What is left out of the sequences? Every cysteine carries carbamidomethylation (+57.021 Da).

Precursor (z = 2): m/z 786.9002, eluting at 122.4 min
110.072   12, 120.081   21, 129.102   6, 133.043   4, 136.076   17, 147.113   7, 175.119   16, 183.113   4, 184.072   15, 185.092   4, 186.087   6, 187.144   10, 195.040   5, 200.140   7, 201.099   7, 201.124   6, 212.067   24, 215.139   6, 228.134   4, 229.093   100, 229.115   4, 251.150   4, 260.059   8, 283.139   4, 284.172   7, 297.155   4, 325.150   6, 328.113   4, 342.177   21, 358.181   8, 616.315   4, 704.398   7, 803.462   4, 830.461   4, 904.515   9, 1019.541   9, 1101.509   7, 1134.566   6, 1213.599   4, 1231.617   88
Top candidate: NNIPDDTVSSLLER (very strong)
Mods: none
Formula: C65H109N19O26
Theoretical neutral mass: 1571.7791 Da
Precursor error: +4.3 ppm
Cleavages seen: 8 of 13
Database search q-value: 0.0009
Taxon: Caenorhabditis elegans
Neutral mass: 1571.786 Da
Fragment ions: 175.119: y1+; 704.398: y6+; 803.462: y7+; 904.515: y8+; 1019.541: y9+; 1134.566: y10+; 1231.617: y11+; 616.315: y11++; 229.093: b2+; 342.177: b3+; 1213.599: y11-H2O+; 212.067: b2-NH3+; 325.150: b3-NH3+; 201.099: a2+; 183.113: internal-TV-H2O; 200.140: internal-NI-CO; 201.124: internal-TV; 228.134: internal-NI; 328.113: internal-PDD

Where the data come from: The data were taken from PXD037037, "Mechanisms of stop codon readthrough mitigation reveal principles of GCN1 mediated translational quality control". The study covers Caenorhabditis elegans and Homo sapiens. The digest was prepared with trypsin. MS2 spectra: HCD, acquired on Q Exactive HF.